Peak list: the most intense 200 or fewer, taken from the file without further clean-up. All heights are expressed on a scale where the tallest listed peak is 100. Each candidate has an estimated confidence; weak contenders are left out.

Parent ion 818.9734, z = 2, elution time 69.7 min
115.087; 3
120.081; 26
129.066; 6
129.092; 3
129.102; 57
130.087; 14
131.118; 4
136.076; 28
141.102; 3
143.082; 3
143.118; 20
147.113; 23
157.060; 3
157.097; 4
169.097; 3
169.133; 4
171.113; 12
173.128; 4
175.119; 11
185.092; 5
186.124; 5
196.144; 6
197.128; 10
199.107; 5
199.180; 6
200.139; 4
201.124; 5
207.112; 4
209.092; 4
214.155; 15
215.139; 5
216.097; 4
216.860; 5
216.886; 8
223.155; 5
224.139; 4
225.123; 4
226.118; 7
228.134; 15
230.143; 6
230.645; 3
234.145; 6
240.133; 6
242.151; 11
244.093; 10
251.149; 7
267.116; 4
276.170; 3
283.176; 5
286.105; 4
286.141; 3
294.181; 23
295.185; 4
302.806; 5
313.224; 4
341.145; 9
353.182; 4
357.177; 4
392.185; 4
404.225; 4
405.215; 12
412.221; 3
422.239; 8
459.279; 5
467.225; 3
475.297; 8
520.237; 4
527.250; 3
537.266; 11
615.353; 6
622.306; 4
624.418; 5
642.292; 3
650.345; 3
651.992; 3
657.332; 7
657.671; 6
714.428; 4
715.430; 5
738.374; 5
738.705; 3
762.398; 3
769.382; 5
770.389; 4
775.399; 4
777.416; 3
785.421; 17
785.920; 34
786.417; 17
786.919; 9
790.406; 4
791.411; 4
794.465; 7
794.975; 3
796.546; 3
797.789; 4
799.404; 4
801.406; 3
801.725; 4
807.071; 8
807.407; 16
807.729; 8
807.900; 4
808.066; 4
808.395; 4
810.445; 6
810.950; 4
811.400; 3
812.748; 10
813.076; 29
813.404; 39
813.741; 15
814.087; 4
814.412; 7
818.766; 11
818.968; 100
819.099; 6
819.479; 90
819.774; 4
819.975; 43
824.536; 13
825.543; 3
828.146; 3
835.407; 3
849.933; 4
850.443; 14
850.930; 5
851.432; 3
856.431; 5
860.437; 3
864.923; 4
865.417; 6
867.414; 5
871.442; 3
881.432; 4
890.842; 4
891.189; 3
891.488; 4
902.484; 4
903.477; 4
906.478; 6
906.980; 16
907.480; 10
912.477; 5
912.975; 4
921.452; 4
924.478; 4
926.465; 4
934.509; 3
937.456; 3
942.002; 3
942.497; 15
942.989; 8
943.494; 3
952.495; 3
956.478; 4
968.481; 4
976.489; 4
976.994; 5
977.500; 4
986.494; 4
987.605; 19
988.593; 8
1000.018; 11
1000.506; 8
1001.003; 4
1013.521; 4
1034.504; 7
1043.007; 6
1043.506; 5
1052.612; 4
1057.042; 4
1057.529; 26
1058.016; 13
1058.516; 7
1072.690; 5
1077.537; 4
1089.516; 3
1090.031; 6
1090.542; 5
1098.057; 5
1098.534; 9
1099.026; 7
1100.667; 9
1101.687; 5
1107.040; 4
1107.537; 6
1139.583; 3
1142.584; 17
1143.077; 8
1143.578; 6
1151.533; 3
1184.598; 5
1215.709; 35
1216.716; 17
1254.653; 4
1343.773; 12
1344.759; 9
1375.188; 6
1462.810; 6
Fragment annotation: 147.113 y1 +K; 294.181 y2 +F; 422.239 y3 +Q; 537.266 y4 +D; 650.345 y5 +I; 813.404 y6 +Y; 1013.521 y8 +SL; 624.418 b5; 824.536 b7 +SL; 987.605 b8 +Y; 1100.667 b9 +I; 1215.709 b10 +D; 1343.773 b11 +Q; 129.102 y1-H2O; 130.087 y1-NH3; 276.170 y2-H2O; 405.215 y3-NH3; 520.237 y4-NH3; 199.180 a2; 1072.690 a9; 357.177 internal-IDQ; 120.081 F immonium; 136.076 Y immonium; 295.185 y2 13C; 814.412 y6 13C; 825.543 b7 13C; 1216.716 b10 13C
Rank 1: LIRLQSLYIDQFK
Confidence: confident, 99%
Modifications: none; Chemical formula: C77H125N19O20; Calculated monoisotopic mass: 1635.9348 Da; Intensity explained: 23%; Bond coverage: 7 of 12; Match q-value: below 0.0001; From protein: KAT8 regulatory NSL complex subunit 2 (Kansl2, Q8BQR4); Protein positions: 200-212; Observed mass: 1635.932 Da

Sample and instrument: Species of origin: Mus musculus. Conditions of this sample: strain: NRAS-mutated mouse melanoma cells; material: cultured melanoma cells; medium: HAM F-12 with 10% fetal bovine serum; extract: anti-ARAF immunoprecipitation, on-bead tryptic digest. The peptides come from proteins digested with trypsin. The mass spectrometer used was Q Exactive HF-X, with HCD as the fragmentation method.